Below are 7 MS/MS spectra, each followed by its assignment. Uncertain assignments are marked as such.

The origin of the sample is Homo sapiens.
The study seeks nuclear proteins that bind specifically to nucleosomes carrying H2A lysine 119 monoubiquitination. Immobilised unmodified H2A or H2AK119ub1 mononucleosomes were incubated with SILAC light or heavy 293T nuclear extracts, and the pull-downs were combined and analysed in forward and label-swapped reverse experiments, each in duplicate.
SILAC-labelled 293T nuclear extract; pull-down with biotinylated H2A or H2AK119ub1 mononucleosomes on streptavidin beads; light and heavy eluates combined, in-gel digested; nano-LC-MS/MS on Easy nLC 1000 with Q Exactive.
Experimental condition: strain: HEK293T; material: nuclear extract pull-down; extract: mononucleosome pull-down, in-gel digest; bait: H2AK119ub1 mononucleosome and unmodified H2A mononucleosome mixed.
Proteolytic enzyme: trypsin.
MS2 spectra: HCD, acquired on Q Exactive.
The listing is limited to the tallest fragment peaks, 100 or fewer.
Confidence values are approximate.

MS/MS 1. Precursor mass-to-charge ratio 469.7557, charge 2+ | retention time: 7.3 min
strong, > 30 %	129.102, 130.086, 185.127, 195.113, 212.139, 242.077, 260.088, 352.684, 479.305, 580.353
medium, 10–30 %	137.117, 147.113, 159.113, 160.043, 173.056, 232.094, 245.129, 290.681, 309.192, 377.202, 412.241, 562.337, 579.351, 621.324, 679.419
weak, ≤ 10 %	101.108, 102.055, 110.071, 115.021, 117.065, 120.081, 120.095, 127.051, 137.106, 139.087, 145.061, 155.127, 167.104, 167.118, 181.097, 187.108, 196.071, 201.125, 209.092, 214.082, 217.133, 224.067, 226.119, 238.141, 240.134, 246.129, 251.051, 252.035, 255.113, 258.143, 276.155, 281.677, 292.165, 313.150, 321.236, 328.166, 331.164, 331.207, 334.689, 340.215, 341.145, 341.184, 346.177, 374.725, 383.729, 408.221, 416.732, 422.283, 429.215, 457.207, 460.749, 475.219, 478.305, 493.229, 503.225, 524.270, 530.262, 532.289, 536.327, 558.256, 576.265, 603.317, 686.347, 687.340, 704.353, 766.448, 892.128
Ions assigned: 145.061: a_2; 167.118: y_1-H2O; 173.056: b_2; 185.127: y_1; 232.094: a_3; 240.134: internal VTG-H2O; 242.077: b_3-H2O; 258.143: internal VTG; 260.088: b_3; 281.677: y_5-H2O++; 290.681: y_5++; 321.236: y_2; 331.207: y_6-H2O++; 340.215: y_6++; 341.145: b_4-H2O; 374.725: y_7-H2O++; 383.729: y_7++; 412.241: y_8++; 422.283: y_3; 460.749: precursor-H2O++; 479.305: y_4; 562.337: y_5-H2O; 580.353: y_5; 679.419: y_6; 766.448: y_7
Candidate peptides:
  DGSVTGTK[+8.0142]R[+10.0083]: secure, 99%

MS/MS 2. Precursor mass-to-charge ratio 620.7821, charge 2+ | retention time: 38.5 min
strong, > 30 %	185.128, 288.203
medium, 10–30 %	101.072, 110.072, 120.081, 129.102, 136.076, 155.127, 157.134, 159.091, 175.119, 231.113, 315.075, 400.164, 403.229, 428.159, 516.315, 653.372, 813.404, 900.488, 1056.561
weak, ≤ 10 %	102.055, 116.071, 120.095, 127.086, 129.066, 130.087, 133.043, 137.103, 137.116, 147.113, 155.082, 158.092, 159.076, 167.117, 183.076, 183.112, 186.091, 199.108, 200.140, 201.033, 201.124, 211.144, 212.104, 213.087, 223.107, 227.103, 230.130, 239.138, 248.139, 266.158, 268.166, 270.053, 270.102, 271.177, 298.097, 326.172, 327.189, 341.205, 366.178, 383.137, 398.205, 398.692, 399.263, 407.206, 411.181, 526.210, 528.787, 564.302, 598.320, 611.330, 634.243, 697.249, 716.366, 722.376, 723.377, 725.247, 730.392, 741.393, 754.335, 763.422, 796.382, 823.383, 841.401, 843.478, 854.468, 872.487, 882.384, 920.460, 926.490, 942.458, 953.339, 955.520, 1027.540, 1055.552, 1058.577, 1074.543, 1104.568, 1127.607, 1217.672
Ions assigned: 110.072: immonium H; 133.043: immonium C(cam); 158.092: y_1-NH3; 175.119: y_1; 201.033: b_2; 271.177: y_2-NH3; 288.203: y_2; 315.075: b_3; 327.189: y_5++; 366.178: internal HID; 398.692: y_6-NH3++; 400.164: a_4; 403.229: y_3; 407.206: y_6++; 411.181: internal IC[+57.0215]H; 428.159: b_4; 516.315: y_4; 526.210: internal C[+57.0215]HID; 653.372: y_5; 697.249: a_6; 725.247: b_6; 796.382: y_6-NH3; 813.404: y_6; 926.490: y_7
Candidate peptides:
  C[+39.9949]GNIC[+57.0215]HIDLR: favoured, 75%

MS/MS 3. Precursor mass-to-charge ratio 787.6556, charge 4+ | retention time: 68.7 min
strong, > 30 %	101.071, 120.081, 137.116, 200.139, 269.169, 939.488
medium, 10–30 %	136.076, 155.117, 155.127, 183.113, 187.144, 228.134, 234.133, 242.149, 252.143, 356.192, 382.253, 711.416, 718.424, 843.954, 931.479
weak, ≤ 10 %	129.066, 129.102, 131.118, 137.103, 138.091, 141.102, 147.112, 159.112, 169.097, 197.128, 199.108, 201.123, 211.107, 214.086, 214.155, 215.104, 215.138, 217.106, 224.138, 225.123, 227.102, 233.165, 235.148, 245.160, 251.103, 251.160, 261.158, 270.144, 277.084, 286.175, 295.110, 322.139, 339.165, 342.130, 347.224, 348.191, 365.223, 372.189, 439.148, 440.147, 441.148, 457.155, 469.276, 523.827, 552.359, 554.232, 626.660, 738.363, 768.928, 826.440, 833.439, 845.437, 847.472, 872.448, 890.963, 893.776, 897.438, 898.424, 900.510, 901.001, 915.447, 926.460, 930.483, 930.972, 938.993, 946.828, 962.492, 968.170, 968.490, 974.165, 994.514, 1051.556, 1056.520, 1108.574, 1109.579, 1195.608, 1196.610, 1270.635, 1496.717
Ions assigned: 101.071: immonium Q; 120.081: immonium F; 137.116: y_1-H2O; 155.127: y_1; 199.108: internal PE-CO; 200.139: a_2; 211.107: b_2-NH3; 214.155: internal LQ-CO; 227.102: internal PE; 228.134: b_2; 233.165: internal LF-CO; 242.149: internal LQ; 251.160: y_2-H2O; 252.143: y_2-NH3; 261.158: internal LF; 269.169: y_2; 277.084: internal M[+15.9949]E; 295.110: internal FM[+15.9949]; 339.165: b_3-NH3; 342.130: internal PED; 356.192: b_3; 365.223: y_3-NH3; 382.253: y_3; 457.155: internal PEDD; 469.276: b_4; 523.827: y_9++; 552.359: y_5; 626.660: y_16+++; 711.416: y_12++; 768.928: y_13++; 826.440: y_14++; 890.963: y_15++; 893.776: y_22+++; 930.483: y_16-H2O++; 930.972: y_16-NH3++; 931.479: y_23+++; 939.488: y_16++; 974.165: y_24+++; 994.514: y_17-H2O++; 1270.635: b_10; 1496.717: b_12
Candidate peptides:
  NLQLFM[+15.9949]ENK[+8.0142]QPEDDLFDR[+10.0083]LNTGILNK[+8.0142]: secure, 99%

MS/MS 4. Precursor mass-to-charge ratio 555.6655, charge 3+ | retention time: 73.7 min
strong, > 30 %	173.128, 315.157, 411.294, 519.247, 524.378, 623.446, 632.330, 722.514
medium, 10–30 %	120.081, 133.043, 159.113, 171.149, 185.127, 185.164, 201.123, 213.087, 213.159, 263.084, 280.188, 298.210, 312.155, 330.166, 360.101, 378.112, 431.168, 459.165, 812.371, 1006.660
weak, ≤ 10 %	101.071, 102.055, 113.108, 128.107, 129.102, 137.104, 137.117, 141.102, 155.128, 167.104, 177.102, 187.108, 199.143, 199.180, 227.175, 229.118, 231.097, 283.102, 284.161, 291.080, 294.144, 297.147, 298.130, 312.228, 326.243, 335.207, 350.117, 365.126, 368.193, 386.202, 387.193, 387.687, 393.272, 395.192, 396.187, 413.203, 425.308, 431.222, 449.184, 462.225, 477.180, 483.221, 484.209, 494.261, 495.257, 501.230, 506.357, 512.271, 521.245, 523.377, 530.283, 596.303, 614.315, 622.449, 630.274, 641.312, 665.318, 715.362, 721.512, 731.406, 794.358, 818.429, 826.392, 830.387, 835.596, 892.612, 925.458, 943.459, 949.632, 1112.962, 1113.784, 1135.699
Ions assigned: 102.055: immonium E; 171.149: internal VV-CO; 173.128: a_2; 185.127: y_1; 185.164: internal LV-CO; 199.143: internal VV; 199.180: internal IL-CO; 201.123: b_2; 213.087: internal ET-H2O; 213.159: internal LV; 227.175: internal IL; 229.118: internal VE; 231.097: internal ET; 298.210: y_2; 312.155: b_3-H2O; 312.228: y_5++; 326.243: internal VIL; 330.166: b_3; 411.294: y_3; 413.203: b_4-H2O; 425.308: internal LVVI; 512.271: b_5-H2O; 524.378: y_4; 530.283: b_5; 623.446: y_5; 641.312: b_6-H2O; 722.514: y_6; 812.371: b_9-H2O; 830.387: b_9; 835.596: y_7; 892.612: y_8; 925.458: b_10-H2O; 943.459: b_10; 949.632: y_9; 1006.660: y_10; 1135.699: y_11
Candidate peptides:
  TVETVEGGGLVVILLR[+10.0083]: secure, 99%

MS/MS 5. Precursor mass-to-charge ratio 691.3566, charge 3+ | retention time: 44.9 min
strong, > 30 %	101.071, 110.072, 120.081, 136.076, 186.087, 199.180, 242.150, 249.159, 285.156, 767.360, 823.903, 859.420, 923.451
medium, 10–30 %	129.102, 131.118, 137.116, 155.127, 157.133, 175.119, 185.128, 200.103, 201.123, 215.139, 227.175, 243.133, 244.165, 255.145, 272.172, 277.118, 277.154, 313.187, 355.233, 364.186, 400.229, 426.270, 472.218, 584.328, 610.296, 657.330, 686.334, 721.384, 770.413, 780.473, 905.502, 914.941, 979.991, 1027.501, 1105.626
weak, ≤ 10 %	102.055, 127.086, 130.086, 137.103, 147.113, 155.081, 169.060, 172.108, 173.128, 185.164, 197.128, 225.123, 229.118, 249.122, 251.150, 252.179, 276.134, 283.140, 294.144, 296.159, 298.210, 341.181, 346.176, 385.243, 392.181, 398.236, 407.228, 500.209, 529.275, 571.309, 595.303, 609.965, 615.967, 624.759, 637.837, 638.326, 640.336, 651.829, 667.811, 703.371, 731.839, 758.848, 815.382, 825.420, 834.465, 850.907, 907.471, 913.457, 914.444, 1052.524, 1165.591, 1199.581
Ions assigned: -
Candidate peptides: unidentified

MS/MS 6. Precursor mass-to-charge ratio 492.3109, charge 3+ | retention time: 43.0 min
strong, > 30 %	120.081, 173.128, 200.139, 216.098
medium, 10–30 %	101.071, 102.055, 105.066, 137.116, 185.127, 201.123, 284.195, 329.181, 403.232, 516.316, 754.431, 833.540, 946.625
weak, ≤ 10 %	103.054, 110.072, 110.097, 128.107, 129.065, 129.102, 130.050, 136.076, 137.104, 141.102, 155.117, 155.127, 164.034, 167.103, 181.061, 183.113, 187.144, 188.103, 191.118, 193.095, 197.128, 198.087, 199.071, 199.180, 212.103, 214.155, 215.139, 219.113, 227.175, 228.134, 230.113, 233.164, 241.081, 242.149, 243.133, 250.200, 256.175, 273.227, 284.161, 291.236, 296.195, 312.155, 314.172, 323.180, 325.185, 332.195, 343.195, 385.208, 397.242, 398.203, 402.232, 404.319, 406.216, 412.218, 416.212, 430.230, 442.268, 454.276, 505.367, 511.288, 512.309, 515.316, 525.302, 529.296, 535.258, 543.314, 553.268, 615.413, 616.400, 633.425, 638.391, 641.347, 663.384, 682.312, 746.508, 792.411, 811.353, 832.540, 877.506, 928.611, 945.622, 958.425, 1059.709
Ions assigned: 101.071: immonium Q; 137.116: y_1-H2O; 155.127: y_1; 173.128: a_2; 183.113: b_2-H2O; 201.123: b_2; 273.227: y_2-H2O; 291.236: y_2; 325.185: internal LQT-H2O; 329.181: internal SQI; 343.195: internal LQT; 398.203: b_4-H2O; 404.319: y_3; 416.212: b_4; 430.230: internal SLQT; 442.268: internal SQII; 505.367: y_4; 511.288: b_5-H2O; 529.296: b_5; 615.413: y_5-H2O; 616.400: y_5-NH3; 633.425: y_5; 746.508: y_6; 833.540: y_7; 928.611: y_8-H2O; 946.625: y_8; 1059.709: y_9
Candidate peptides:
  TVSQIISLQTLK[+8.0142]K[+8.0142]: secure, 98%

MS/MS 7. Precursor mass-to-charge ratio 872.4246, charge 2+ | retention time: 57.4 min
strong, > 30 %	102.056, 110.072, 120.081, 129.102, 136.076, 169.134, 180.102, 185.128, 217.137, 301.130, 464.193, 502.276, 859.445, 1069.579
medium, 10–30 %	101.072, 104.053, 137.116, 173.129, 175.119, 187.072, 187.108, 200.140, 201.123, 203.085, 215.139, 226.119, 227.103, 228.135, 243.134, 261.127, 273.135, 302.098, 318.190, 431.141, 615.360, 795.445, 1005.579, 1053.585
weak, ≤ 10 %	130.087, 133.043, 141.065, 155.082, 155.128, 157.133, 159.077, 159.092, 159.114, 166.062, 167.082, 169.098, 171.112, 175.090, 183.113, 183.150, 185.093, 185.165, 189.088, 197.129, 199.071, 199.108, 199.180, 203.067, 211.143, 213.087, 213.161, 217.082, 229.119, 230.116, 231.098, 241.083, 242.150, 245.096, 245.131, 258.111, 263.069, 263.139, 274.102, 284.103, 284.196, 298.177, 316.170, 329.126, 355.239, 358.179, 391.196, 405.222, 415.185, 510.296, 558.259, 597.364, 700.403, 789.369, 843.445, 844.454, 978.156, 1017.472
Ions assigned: 102.056: immonium E; 104.053: immonium M; 136.076: immonium Y; 137.116: y_1-H2O; 155.128: y_1; 217.137: a_2; 245.131: b_2; 298.177: internal LPS; 302.098: internal DGE; 318.190: y_2; 358.179: internal LPM[+15.9949]; 405.222: y_3; 431.141: internal DGEE; 502.276: y_4; 615.360: y_5; 795.445: y_7-CH4SO; 859.445: y_7; 1005.579: y_9-CH4SO; 1069.579: y_9
Candidate peptides:
  LMDGEEPLPM[+15.9949]LPSYK[+8.0142]: favoured, 80%